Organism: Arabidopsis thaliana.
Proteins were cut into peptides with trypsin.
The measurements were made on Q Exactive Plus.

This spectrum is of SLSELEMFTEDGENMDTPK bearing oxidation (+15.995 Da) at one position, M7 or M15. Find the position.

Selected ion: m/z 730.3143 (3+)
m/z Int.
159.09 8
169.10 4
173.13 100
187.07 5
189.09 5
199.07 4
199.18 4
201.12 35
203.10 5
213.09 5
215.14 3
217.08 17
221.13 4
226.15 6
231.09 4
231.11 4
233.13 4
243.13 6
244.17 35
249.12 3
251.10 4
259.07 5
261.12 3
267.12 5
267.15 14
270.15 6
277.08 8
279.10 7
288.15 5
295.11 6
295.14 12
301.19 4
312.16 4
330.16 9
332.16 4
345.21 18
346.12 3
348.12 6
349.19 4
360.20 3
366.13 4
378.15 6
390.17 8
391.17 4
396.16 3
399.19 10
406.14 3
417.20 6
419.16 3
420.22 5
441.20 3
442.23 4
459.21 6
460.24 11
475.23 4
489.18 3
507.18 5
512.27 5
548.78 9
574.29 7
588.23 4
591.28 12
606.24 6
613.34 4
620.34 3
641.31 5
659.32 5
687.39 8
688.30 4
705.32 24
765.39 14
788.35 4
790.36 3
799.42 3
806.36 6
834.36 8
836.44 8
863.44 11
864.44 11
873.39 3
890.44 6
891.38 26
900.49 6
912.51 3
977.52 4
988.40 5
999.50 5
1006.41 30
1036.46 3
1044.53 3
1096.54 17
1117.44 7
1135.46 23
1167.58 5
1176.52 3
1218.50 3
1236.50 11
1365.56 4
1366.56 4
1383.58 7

The modification is located at M7, i.e. SLSELEM(+15.99)FTEDGENMDTPK. Compatible with y_6 at 705.32, y_8 at 891.38 and y_9 at 1006.41: M7. Not compatible: M15.

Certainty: confident
Ion assignments:
y_2	244.17
y_3	345.21
y_4	460.24
y_5	591.28
y_6	705.32
y_7	834.36
y_8	891.38
y_9	1006.41
y_10	1135.46
y_11	1236.50
y_12	1383.58
b_2	201.12
b_3	288.15
b_4	417.20
b_6	659.32
b_7	806.36
y_2-H2O	226.15
y_4-H2O	442.23
y_6-NH3	688.30
y_9-H2O	988.40
y_10-H2O	1117.44
y_11-H2O	1218.50
y_12-H2O	1365.56
b_3-H2O	270.15
b_4-H2O	399.19
b_5-H2O	512.27
b_6-H2O	641.31
b_7-H2O	788.35
b_9-H2O	1036.46
a_2	173.13
int. GE	187.07
int. SE-CO	189.09
int. SE-H2O	199.07
int. EL-CO	215.14
int. SE	217.08
int. FT-CO	221.13
int. FT-H2O	231.11
int. EL	243.13
int. FT	249.12
int. EM(+15.99)-H2O	259.07
int. M(+15.99)F-CO	267.12
int. EM(+15.99)	277.08
int. M(+15.99)F	295.11
int. LSE-H2O	312.16
int. LSE	330.16
int. TED	346.12
int. MDT	348.12
int. M(+15.99)FT-H2O	378.15
int. LEM(+15.99)	390.17
int. M(+15.99)FT	396.16
int. SELE	459.21
y_12-H2O isotope	1366.56